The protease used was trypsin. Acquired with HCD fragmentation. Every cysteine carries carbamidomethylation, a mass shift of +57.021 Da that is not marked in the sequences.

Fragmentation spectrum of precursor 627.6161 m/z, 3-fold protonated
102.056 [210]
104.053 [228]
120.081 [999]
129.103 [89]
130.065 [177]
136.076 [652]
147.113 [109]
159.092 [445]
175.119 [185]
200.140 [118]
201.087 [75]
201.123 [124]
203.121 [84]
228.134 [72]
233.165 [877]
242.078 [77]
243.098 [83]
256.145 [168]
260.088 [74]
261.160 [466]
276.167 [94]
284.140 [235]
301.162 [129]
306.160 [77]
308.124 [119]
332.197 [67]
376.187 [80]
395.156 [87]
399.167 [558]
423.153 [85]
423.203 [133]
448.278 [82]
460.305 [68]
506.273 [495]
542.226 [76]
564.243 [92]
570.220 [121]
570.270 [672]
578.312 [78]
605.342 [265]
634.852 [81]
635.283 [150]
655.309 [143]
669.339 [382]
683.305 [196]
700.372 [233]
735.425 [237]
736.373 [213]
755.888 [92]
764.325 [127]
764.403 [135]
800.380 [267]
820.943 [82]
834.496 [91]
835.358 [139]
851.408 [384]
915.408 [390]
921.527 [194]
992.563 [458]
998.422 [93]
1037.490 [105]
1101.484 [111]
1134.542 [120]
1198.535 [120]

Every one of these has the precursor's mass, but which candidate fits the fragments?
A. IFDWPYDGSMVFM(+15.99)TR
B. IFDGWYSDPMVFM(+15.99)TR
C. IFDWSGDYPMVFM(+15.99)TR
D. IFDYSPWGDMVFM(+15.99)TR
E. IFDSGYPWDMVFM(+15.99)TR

E, which is IFDSGYPWDMVFM(+15.99)TR. Totals of matched b and y ions: 8 for A, 8 for B, 8 for C, 9 for D and 12 for E.

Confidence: secure
What each peak is:
120.081,imm F
233.165,a2
570.270,y4
136.076,imm Y
399.167,int PWD
506.273,y4-CH4SO
261.160,b2
159.092,imm W
915.408,y7
851.408,y7-CH4SO
669.339,y5
800.380,y6
605.342,y5-CH4SO
284.140,int PW
104.053,imm M
683.305,b6
175.119,y1
256.145,int PW-CO
655.309,a6
423.203,y3
1198.535,y9
1134.542,y9-CH4SO
308.124,int SGY
1101.484,y8
1037.490,y8-CH4SO
276.167,y2
423.153,int DSGY
376.187,b3
242.078,int DSG-H2O
260.088,int DSG